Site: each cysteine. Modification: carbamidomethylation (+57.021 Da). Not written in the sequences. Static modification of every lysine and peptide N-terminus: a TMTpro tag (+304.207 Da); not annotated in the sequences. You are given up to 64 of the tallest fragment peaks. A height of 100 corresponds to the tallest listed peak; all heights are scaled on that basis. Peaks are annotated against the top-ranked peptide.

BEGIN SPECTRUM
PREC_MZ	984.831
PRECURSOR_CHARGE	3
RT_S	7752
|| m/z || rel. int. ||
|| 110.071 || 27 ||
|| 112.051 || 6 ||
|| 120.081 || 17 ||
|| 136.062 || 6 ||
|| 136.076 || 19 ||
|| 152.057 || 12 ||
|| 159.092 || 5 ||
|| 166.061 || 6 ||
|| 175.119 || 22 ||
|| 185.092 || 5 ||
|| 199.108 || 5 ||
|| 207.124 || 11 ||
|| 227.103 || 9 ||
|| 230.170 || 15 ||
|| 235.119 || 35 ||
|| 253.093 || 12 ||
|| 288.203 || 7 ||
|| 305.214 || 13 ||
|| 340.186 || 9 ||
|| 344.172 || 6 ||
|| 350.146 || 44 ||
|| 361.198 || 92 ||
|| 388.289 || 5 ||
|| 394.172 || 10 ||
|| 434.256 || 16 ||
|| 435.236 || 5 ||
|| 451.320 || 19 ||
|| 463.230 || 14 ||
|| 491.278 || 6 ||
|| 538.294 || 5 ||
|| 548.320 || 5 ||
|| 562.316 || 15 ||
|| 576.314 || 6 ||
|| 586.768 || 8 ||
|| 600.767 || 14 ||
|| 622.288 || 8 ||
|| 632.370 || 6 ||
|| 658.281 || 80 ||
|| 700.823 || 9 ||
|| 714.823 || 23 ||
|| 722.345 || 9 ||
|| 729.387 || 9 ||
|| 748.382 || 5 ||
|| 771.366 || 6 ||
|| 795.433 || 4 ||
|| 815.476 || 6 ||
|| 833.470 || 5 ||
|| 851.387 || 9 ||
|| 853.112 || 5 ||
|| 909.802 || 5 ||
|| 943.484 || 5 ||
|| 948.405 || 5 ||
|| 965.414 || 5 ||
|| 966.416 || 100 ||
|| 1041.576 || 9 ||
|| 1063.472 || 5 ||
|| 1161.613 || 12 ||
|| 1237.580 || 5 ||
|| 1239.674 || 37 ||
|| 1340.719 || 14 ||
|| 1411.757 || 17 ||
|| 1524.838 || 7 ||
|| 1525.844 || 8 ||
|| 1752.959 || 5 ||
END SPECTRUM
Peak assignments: imm. H = 110.071 | imm. W = 159.092 | y1+ = 175.119 | int(TP) = 199.108 | int(PH-CO) = 207.124 | int(PE) = 227.103 | int(PH) = 235.119 | int(HD) = 253.093 | intact tag = 305.214 | int(PEL) = 340.186 | y2-NH3+ = 344.172 | int(DPH) = 350.146 | y2+ = 361.198 | b1+ = 434.256 | int(PHDL) = 463.230 | b2+ = 491.278 | b3+ = 562.316 | int(PHDLL) = 576.314 | b8++ = 600.767 | b9++ = 658.281 | b10++ = 714.823 | b4+ = 722.345 | b11++ = 771.366 | y6+ = 815.476 | b5+ = 851.387 | b6-H2O+ = 948.405 | b6+ = 966.416 | y8+ = 1041.576 | b7+ = 1063.472 | y10+ = 1239.674 | y11+ = 1340.719 | y12+ = 1411.757 | y13+ = 1524.838 | y13+ 13C = 1525.844 | y15+ = 1752.959
First choice: EGACEDPHDLLATPTPELLLDWR (0.99)
PTMs: only the fixed ones
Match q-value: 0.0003
Species: Homo sapiens
Observed mass: 2951.471 Da
Residues the ladder does not order: P14-T15, P16-E17, L18-D21

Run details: Source species: Homo sapiens. The peptides result from digestion with trypsin. Instrument: Orbitrap Exploris 480 (fragmentation by HCD).